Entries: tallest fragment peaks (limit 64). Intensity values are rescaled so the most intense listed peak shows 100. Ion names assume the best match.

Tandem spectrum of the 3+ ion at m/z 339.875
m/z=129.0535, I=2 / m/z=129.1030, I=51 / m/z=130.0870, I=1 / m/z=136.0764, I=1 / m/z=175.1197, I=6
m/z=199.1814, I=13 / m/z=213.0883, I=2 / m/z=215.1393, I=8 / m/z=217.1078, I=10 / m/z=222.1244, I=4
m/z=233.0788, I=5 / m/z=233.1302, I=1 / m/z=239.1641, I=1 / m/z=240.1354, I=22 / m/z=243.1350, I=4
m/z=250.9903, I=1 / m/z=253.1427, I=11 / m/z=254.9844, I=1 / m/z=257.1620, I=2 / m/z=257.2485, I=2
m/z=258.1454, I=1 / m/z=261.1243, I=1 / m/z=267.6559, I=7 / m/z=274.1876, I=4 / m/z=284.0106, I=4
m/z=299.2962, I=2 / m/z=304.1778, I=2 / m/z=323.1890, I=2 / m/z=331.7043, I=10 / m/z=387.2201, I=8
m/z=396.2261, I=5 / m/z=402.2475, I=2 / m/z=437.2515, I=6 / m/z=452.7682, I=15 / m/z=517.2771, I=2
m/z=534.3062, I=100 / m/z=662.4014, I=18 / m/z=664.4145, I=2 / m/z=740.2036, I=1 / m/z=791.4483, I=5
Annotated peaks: 534.3062 y4, 240.1354 int EK-H2O, 662.4014 y5, 452.7682 y7²⁺, 199.1814 a2, 331.7043 y5²⁺, 215.1393 int LE-CO, 387.2201 y6-H2O²⁺, 267.6559 y4²⁺, 175.1197 y1, 437.2515 y3, 396.2261 y6²⁺, 791.4483 y6, 274.1876 y2, 243.1350 int LE, 517.2771 y4-NH3, 323.1890 y5-NH3²⁺, 257.1620 y2-NH3, 261.1243 int PY, 136.0764 imm Y, 233.1302 int PY-CO, 258.1454 int EK
Peptide candidates:
- LLEKPYVR 99%
Modifications: none | Explained intensity: 70% | Species: Homo sapiens | Neutral mass: 1016.603 Da | Residues whose order the peaks leave open: none

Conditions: The sample is from Homo sapiens. Proteolysis was carried out with trypsin. Note that fragmentation was by HCD.